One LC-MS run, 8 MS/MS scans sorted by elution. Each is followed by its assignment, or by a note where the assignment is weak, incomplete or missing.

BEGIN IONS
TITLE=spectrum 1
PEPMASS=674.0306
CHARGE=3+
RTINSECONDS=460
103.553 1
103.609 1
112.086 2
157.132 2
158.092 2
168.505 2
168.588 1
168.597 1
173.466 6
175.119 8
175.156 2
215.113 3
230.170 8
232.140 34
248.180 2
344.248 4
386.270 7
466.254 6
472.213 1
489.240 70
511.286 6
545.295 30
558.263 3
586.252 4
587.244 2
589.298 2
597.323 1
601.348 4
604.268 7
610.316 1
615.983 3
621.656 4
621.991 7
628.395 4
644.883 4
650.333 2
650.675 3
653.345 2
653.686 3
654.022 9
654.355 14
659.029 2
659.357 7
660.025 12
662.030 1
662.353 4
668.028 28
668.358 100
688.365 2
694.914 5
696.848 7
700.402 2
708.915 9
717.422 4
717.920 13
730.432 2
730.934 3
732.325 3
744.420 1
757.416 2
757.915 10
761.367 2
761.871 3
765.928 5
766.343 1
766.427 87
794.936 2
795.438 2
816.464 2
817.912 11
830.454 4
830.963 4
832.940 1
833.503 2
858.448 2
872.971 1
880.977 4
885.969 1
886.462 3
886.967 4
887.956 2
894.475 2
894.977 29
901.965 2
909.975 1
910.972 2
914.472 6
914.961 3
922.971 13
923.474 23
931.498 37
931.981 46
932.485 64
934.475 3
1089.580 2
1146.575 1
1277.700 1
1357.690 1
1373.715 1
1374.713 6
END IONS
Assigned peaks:
| m/z | ion |
|---|---|
| 112.086 | imm(R-NH3) |
| 158.092 | y1-NH3 |
| 175.119 | y1 |
| 215.113 | y2-NH3 |
| 230.170 | cleaved tag |
| 232.140 | y2 |
| 386.270 | b1 |
| 466.254 | b6²⁺ |
| 472.213 | y5-NH3 |
| 489.240 | y5 |
| 545.295 | y9²⁺ |
| 586.252 | y6-H2O |
| 587.244 | y6-NH3 |
| 601.348 | int(DK(tmt)GA) |
| 604.268 | y6 |
| 628.395 | b3 |
| 644.883 | b7²⁺ |
| 668.028 | prec-H2O³⁺ |
| 668.358 | prec-NH3³⁺ |
| 696.848 | y12²⁺ |
| 700.402 | b9-NH3²⁺ |
| 708.915 | b9²⁺ |
| 732.325 | y8 |
| 757.416 | b10-H2O²⁺ |
| 757.915 | b10-NH3²⁺ |
| 761.367 | y13²⁺ |
| 761.871 | y13²⁺+i |
| 766.427 | b10²⁺ |
| 794.936 | b11²⁺ |
| 795.438 | b11²⁺+i |
| 817.912 | y14²⁺ |
| 830.454 | b12²⁺ |
| 830.963 | b12²⁺+i |
| 885.969 | b13-H2O²⁺ |
| 886.462 | b13-NH3²⁺ |
| 886.967 | b13-NH3²⁺+i |
| 894.977 | b13²⁺ |
| 914.472 | b6-NH3 |
| 931.498 | b6 |
| 1089.580 | y9 |
Likeliest peptide: (tmt)-RIESTDK(tmt)GAN(deam)GAEGR, 0.99
Bond coverage: 11 of 14 | Species: Chaetomium thermophilum

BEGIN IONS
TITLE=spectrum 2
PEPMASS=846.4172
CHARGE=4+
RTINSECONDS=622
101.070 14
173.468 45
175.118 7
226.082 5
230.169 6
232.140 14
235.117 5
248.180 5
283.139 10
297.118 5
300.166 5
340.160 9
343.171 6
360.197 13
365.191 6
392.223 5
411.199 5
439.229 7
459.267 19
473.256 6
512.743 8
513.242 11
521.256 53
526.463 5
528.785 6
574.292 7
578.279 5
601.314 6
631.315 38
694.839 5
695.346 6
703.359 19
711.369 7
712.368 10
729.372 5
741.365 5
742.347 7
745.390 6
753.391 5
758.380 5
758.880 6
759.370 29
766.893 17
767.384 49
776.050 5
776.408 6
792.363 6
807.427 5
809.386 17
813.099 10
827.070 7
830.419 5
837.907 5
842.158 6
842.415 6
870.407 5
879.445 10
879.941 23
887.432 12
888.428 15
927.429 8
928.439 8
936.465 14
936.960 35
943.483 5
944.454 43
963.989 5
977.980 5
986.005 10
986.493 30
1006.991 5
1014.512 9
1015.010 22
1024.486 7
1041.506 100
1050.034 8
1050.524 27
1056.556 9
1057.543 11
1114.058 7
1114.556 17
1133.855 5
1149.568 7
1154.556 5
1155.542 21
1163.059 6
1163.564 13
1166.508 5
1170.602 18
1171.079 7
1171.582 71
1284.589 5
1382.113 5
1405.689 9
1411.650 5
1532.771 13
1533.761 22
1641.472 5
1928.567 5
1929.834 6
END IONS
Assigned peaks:
| m/z | ion |
|---|---|
| 101.070 | imm(Q) |
| 175.118 | y1 |
| 230.169 | cleaved tag |
| 232.140 | y2 |
| 235.117 | int(PH) |
| 283.139 | int(PGQ) |
| 340.160 | int(PQN) |
| 343.171 | y3-NH3 |
| 360.197 | y3 |
| 411.199 | int(AQNP) |
| 439.229 | int(NLNP) |
| 459.267 | y4 |
| 473.256 | b2 |
| 512.743 | y10-NH3²⁺ |
| 513.242 | y10-NH3²⁺+i |
| 521.256 | y10²⁺ |
| 574.292 | y5 |
| 578.279 | y11²⁺ |
| 601.314 | b3 |
| 631.315 | y6 |
| 694.839 | b10-NH3²⁺ |
| 695.346 | b10-NH3²⁺+i |
| 703.359 | b10²⁺ |
| 711.369 | b4-H2O |
| 729.372 | b4 |
| 741.365 | y7-H2O |
| 742.347 | y7-NH3 |
| 758.380 | b11-H2O²⁺ |
| 758.880 | b11-NH3²⁺ |
| 759.370 | y7 |
| 767.384 | b11²⁺ |
| 776.050 | y22³⁺ |
| 830.419 | b5 |
| 842.158 | prec-NH3⁴⁺ |
| 842.415 | prec-NH3⁴⁺+i |
| 870.407 | y8-NH3 |
| 879.941 | b13²⁺ |
| 887.432 | y8 |
| 927.429 | b6-NH3 |
| 928.439 | b14-NH3²⁺ |
| 936.960 | b14²⁺ |
| 944.454 | b6 |
| 977.980 | b15-NH3²⁺ |
| 986.493 | b15²⁺ |
| 1015.010 | b16²⁺ |
| 1024.486 | y10-NH3 |
| 1041.506 | y10 |
| 1050.524 | b17²⁺ |
| 1057.543 | b7 |
| 1114.556 | b18²⁺ |
| 1154.556 | b8-NH3 |
| 1155.542 | y11 |
| 1163.059 | b19-NH3²⁺ |
| 1163.564 | y22²⁺ |
| 1171.582 | b8 |
| 1405.689 | b10 |
| 1411.650 | y14 |
| 1533.761 | b11 |
Likeliest peptide: (tmt)-QN(deam)QQTNLNPHQPQNVGAQNPGQQGDVQGR, 0.80; (tmt)-Q(deam)NQQTNLNPHQPQNVGAQNPGQQGDVQGR, 0.15
These differ only in where the modification sits.
Species: Chaetomium thermophilum

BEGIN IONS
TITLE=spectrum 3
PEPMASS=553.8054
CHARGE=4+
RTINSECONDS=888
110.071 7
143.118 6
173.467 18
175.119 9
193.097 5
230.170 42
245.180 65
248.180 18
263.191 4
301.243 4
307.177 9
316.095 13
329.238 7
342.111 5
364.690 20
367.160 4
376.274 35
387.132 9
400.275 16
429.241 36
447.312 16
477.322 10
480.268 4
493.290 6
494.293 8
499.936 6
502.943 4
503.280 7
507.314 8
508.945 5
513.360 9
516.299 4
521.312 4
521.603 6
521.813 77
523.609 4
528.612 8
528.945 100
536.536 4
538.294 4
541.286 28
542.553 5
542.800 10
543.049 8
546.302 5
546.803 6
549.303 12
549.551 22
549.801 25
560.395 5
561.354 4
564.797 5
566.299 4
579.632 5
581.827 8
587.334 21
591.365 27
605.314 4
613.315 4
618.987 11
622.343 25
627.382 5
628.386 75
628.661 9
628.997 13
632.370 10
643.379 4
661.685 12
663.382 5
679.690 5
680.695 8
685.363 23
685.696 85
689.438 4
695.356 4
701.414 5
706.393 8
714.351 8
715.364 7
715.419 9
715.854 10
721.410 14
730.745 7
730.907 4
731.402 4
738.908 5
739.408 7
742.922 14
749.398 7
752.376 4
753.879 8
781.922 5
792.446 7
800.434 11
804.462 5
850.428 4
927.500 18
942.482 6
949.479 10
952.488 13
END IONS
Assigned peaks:
| m/z | ion |
|---|---|
| 230.170 | cleaved tag |
| 301.243 | a1 |
| 329.238 | b1 |
| 364.690 | y4²⁺ |
| 376.274 | y1 |
| 400.275 | b2 |
| 429.241 | y7³⁺ |
| 477.322 | y2 |
| 499.936 | y9³⁺ |
| 513.360 | b3 |
| 528.945 | y10³⁺ |
| 549.303 | prec-H2O⁴⁺ |
| 549.551 | prec-NH3⁴⁺ |
| 549.801 | prec-NH3⁴⁺+i |
| 591.365 | y3 |
| 628.386 | b4 |
| 628.661 | y13³⁺ |
| 628.997 | y13³⁺+i |
| 695.356 | int(K(tmt)AED(na)) |
| 715.419 | b5 |
| 742.922 | b10²⁺ |
| 749.398 | y9²⁺ |
| 850.428 | y11²⁺ |
| 927.500 | b7 |
| 942.482 | y13²⁺ |
Likeliest peptide: (tmt)-VAIDSPDK(tmt)AEDNTK(tmt) with a sodium ion in place of a proton (+21.982 Da); the site is not settled, 0.90
Species: Chaetomium thermophilum

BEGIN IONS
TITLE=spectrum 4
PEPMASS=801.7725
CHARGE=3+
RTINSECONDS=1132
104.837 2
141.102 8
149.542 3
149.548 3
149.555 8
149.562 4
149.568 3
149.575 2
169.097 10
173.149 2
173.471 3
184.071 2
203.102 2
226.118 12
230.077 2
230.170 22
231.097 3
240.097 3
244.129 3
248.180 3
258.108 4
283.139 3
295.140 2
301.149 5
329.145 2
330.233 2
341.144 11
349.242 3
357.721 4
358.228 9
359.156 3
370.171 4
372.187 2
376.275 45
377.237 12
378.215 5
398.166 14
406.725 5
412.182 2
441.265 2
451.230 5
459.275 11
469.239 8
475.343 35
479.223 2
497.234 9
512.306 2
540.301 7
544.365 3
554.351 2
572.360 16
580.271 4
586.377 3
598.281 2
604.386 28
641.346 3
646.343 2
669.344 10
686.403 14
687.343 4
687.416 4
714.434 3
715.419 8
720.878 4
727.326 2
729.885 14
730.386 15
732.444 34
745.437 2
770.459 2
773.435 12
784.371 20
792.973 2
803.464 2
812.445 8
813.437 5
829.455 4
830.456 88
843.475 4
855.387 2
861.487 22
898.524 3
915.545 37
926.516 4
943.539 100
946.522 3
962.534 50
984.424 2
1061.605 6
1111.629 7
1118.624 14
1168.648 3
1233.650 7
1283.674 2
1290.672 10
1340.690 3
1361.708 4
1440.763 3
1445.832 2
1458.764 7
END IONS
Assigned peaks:
| m/z | ion |
|---|---|
| 141.102 | int(PA-CO) |
| 169.097 | int(PA) |
| 203.102 | int(TE-CO) |
| 226.118 | int(PAG) |
| 230.077 | int(GN(deam)G) |
| 230.170 | cleaved tag |
| 231.097 | int(TE) |
| 240.097 | int(EQ-H2O) |
| 258.108 | int(EQ) |
| 329.145 | int(GN(deam)GV) |
| 330.233 | a1 |
| 341.144 | int(PAGN(deam)) |
| 357.721 | y4-H2O²⁺ |
| 358.228 | b1 |
| 359.156 | int(TEQ) |
| 372.187 | int(INSG) |
| 376.275 | y1 |
| 398.166 | int(PAGN(deam)G) |
| 441.265 | b2-H2O |
| 459.275 | b2 |
| 475.343 | y2 |
| 497.234 | int(PAGN(deam)GV) |
| 544.365 | a3 |
| 554.351 | b3-H2O |
| 572.360 | b3 |
| 586.377 | y3-H2O |
| 604.386 | y3 |
| 686.403 | b4 |
| 714.434 | y4-H2O |
| 715.419 | y4-NH3 |
| 720.878 | y12-H2O²⁺ |
| 729.885 | y12²⁺ |
| 730.386 | y12²⁺+i |
| 732.444 | y4 |
| 745.437 | a5 |
| 773.435 | b5 |
| 812.445 | b6-H2O |
| 830.456 | b6 |
| 843.475 | y5-H2O |
| 861.487 | y5 |
| 915.545 | a7 |
| 926.516 | b7-NH3 |
| 943.539 | b7 |
| 962.534 | y6 |
| 1061.605 | y7 |
| 1111.629 | b9 |
| 1118.624 | y8 |
| 1168.648 | b10 |
| 1233.650 | y9 |
| 1283.674 | b11 |
| 1290.672 | y10 |
| 1340.690 | b12 |
| 1361.708 | y11 |
| 1440.763 | y12-H2O |
| 1458.764 | y12 |
Likeliest peptide: (tmt)-QTINSGLPAGN(deam)GVTEQEVK(tmt) with an M+2 precursor, 0.90
Bond coverage: 18 of 18 | Species: Chaetomium thermophilum

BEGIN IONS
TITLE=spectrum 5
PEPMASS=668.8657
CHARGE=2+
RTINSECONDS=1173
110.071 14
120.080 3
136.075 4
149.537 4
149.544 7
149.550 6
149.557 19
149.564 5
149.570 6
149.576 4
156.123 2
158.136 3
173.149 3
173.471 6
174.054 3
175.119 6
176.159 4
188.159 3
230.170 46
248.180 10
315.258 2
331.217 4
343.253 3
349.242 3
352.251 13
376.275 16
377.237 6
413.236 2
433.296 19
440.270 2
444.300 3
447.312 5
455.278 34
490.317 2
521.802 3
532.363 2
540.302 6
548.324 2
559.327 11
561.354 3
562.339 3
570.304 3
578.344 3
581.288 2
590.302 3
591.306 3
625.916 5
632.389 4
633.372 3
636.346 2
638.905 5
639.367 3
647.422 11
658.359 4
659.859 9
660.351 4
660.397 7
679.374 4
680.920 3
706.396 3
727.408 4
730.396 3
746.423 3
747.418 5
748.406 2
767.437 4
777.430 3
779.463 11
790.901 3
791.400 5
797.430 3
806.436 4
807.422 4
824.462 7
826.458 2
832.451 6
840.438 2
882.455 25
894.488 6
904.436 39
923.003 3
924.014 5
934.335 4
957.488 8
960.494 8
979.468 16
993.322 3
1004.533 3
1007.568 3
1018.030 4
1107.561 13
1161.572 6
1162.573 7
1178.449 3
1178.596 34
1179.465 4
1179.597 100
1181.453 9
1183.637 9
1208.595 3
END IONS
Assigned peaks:
| m/z | ion |
|---|---|
| 120.080 | imm(F) |
| 136.075 | imm(Y) |
| 230.170 | cleaved tag |
| 349.242 | a1 |
| 376.275 | y1 |
| 377.237 | b1 |
| 433.296 | y2 |
| 540.302 | b2 |
| 570.304 | y3 |
| 639.367 | b3 |
| 659.859 | prec-H2O²⁺ |
| 660.351 | prec-NH3²⁺ |
| 797.430 | y5 |
| 904.436 | b5 |
| 960.494 | y6 |
Likeliest peptide: (tmt)-FYVQDGK(tmt), carrying a sodium ion in place of a proton (+21.982 Da) at an undetermined site, 0.90
Species: Chaetomium thermophilum

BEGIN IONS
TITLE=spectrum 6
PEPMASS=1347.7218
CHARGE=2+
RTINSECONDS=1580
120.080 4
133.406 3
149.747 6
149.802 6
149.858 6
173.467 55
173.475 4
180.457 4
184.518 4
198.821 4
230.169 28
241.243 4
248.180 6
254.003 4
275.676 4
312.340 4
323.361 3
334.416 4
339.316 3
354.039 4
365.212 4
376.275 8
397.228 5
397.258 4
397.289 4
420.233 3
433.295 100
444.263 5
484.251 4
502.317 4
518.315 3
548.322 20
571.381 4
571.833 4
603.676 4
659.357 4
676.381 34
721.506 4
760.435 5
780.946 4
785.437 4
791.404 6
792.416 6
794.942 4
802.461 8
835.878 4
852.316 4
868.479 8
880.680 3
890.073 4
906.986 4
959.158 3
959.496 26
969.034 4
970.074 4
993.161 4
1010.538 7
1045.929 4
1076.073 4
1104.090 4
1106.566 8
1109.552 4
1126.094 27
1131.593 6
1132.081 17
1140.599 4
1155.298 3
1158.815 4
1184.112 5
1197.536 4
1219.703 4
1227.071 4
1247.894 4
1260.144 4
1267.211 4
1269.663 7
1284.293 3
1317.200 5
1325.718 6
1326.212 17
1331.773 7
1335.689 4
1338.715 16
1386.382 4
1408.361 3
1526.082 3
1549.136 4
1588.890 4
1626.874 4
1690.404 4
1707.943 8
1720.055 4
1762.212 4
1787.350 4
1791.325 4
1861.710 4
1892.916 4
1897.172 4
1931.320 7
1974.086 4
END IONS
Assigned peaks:
| m/z | ion |
|---|---|
| 120.080 | imm(F) |
| 230.169 | cleaved tag |
| 376.275 | y1 |
| 433.295 | y2 |
| 444.263 | b2 |
| 548.322 | y3 |
| 659.357 | y4-NH3 |
| 676.381 | y4 |
| 785.437 | b5-NH3 |
| 791.404 | y5 |
| 794.942 | b12²⁺ |
| 802.461 | b5 |
| 868.479 | b13²⁺ |
| 959.496 | y7 |
| 1106.566 | y8 |
| 1126.094 | y18²⁺ |
| 1131.593 | b18²⁺ |
| 1338.715 | prec-H2O²⁺ |
| 1588.890 | b12 |
Likeliest peptide: (tmt)-VDTTRPFTVITQFPADQN(deam)GK(tmt), 0.99
Bond coverage: 9 of 19 | Species: Chaetomium thermophilum

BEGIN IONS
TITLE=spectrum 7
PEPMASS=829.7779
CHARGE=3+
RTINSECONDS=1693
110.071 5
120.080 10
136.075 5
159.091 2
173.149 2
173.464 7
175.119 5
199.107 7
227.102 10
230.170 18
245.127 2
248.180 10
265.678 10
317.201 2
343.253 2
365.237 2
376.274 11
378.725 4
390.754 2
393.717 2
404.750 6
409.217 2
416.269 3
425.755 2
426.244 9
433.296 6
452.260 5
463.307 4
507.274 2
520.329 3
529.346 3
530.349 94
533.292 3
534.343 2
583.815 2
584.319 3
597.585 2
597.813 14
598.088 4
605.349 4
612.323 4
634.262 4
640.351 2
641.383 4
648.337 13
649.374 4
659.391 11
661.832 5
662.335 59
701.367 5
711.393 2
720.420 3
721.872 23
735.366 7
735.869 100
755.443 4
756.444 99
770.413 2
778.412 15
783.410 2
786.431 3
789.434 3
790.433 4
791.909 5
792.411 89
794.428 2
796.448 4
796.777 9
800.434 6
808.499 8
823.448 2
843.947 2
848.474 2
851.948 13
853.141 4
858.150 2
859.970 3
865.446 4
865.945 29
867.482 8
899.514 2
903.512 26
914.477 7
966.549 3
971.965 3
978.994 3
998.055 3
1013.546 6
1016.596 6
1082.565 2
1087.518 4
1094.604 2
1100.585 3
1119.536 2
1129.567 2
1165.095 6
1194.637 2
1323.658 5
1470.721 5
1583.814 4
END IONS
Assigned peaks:
| m/z | ion |
|---|---|
| 136.075 | imm(Y) |
| 159.091 | imm(W) |
| 175.119 | y1 |
| 230.170 | cleaved tag |
| 343.253 | b1 |
| 409.217 | y4-NH3 |
| 426.244 | y4 |
| 612.323 | y5 |
| 701.367 | b5 |
| 711.393 | y6 |
| 800.434 | b6 |
| 867.482 | y8 |
| 914.477 | b7 |
| 966.549 | y9 |
| 1013.546 | b8 |
| 1082.565 | b9-H2O |
| 1094.604 | y10 |
| 1100.585 | b9 |
Likeliest peptide: (tmt)-IGGDEVNVSYQQVGVVWPPGR with an M+2 precursor, 0.90
Bond coverage: 13 of 20 | Species: Chaetomium thermophilum

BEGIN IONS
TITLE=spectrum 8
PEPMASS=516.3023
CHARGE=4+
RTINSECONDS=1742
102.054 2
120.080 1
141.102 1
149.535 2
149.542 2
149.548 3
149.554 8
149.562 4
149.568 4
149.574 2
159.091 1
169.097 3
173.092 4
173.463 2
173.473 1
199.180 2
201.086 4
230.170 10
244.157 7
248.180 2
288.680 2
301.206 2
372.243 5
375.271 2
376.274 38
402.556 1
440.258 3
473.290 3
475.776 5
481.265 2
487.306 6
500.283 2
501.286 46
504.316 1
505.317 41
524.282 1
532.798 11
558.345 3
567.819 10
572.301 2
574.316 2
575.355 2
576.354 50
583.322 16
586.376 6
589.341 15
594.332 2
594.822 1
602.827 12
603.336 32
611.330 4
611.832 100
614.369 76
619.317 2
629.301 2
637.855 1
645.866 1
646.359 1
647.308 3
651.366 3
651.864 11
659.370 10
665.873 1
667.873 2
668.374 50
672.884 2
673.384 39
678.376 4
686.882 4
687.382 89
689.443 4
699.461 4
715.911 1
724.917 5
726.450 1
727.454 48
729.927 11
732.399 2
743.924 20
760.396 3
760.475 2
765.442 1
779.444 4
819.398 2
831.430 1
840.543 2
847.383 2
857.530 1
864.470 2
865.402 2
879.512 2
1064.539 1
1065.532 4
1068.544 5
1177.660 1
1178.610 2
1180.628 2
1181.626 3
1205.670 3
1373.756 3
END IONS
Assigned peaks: none
Likeliest peptide: not identified

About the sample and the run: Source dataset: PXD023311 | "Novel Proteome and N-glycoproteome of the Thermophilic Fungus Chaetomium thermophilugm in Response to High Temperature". Sample: Thermochaetoides thermophila. The proteins underwent trypsin digestion. These are HCD spectra acquired on Q Exactive Plus.